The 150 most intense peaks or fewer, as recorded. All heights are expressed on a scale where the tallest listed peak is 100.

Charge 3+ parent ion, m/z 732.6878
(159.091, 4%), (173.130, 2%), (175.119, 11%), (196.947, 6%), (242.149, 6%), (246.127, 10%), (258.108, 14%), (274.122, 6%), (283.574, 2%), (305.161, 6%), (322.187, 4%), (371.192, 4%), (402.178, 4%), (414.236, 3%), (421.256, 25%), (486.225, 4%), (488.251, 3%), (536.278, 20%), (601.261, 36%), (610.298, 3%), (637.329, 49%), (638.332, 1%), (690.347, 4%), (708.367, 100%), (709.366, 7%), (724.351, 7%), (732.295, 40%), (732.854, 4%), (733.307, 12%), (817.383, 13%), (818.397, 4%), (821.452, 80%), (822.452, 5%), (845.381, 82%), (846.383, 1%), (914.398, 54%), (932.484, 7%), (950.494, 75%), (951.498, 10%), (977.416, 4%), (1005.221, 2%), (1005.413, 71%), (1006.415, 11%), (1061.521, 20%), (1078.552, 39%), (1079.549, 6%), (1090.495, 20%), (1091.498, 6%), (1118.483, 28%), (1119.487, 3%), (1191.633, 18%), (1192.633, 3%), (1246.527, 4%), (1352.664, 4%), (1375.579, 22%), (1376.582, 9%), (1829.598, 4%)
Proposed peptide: DRDVDMLC[Carbamidomethyl]LQEIATDVFR
Confidence: almost certain
Mods: carbamidomethylation on C8
Chemical formula: C92H150N26O32S2
From protein: CCR4-Not complex 3'-5'-exoribonuclease subunit Ccr4 (SMACR_09140, A0A8S8ZS29)
Protein positions: 436-453
Precursor neutral mass: 2195.042 Da
Order not fixed by the main ion series: D1-V4, M6-L7
Assignments: 175.119 -> y1, 242.149 -> internal LQ, 246.127 -> internal LC[Carbamidomethyl]-CO, 258.108 -> internal QE, 274.122 -> internal LC[Carbamidomethyl], 305.161 -> y2-NH3, 322.187 -> y2, 371.192 -> internal LQE, 402.178 -> internal C[Carbamidomethyl]LQ, 421.256 -> y3, 486.225 -> b4, 536.278 -> y4, 601.261 -> b5, 637.329 -> y5, 638.332 -> y5 iso1, 708.367 -> y6, 709.366 -> y6 iso1, 817.383 -> a7, 821.452 -> y7, 822.452 -> y7 iso1, 845.381 -> b7, 846.383 -> b7 iso1, 932.484 -> y8-H2O, 950.494 -> y8, 951.498 -> y8 iso1, 977.416 -> a8, 1005.413 -> b8, 1006.415 -> b8 iso1, 1061.521 -> y9-NH3, 1078.552 -> y9, 1079.549 -> y9 iso1, 1191.633 -> y10, 1192.633 -> y10 iso1

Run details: Sample species: Sordaria macrospora. Sample details: strain: R19027 (wild type); genotype: wild type; genome: PRJNA391581; material: mycelium; time: 7 days; medium: BMM liquid medium; method: trypsin digestion, pH 8. The digesting enzyme was trypsin.